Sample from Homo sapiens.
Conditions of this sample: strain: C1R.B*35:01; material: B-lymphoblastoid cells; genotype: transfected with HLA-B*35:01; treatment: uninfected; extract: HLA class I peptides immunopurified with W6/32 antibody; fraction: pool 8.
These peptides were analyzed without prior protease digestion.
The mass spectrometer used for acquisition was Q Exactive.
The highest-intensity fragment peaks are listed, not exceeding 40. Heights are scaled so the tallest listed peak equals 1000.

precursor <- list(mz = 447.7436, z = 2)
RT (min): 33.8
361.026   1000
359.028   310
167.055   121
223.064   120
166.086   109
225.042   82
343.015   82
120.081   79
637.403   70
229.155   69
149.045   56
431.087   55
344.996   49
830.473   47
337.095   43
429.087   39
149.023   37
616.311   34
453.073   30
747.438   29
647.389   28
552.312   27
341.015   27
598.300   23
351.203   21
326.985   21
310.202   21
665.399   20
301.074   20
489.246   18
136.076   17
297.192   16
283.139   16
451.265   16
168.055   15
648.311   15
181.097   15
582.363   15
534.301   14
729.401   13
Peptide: M[Oxidation]KAPATLF, 40%; alternatively M[Oxidation]PAKATIF, 20%
The fragments do not clearly separate these candidates.
Precursor neutral mass: 893.473 Da
Assignments, taking the likeliest candidate:
mz,ion
120.08,imm(F)
166.09,y1
451.27,b5-CH4SO
552.31,b6-CH4SO
598.30,b6-H2O
616.31,b6
665.40,b7-CH4SO
729.40,b7
747.44,y7